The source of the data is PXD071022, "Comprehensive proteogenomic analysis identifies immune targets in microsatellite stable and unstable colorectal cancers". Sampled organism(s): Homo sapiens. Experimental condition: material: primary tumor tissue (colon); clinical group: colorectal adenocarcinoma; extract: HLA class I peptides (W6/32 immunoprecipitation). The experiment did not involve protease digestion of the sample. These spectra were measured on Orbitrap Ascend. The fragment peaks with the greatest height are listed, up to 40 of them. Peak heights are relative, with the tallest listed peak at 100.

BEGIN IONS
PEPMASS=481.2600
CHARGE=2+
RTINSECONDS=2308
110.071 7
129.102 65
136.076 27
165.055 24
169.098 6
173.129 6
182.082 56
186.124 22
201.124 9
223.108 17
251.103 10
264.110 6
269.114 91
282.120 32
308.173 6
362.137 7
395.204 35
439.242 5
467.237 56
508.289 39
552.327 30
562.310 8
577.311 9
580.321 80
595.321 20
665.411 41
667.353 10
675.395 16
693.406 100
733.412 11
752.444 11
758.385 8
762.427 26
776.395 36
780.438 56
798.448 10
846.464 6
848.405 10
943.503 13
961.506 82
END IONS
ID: GKSGHILSY
P(correct): 99%
Modified residues: none; Calculated monoisotopic mass: 960.5029 Da; Error: +2.7 ppm; Matched intensity: 78%; Bonds covered: 5 of 8; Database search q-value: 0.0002; Protein match: Nuclear receptor corepressor 1 (NCOR1, O75376); Position in protein: 1214-1222; Protein's organism: Homo sapiens; Measured neutral mass: 960.505 Da; Order not fixed by the main ion series: G1-K2, S3-H5
Annotated peaks:
Imm-H	110.071
Imm-Y	136.076
b2-NH3	169.098
internal LS-CO	173.129
y1	182.082
b2	186.124
internal LS	201.124
y2-H2O	251.103
internal SGH-H2O	264.110
y2	269.114
internal SGH	282.120
internal GHI	308.173
internal SGHI	395.204
a5	439.242
b5	467.237
a6	552.327
b6-H2O	562.310
b6	580.321
a7	665.411
b7-H2O	675.395
b7	693.406
a8	752.444
y7-H2O	758.385
b8-H2O	762.427
y7	776.395
b8	780.438
precursor	961.506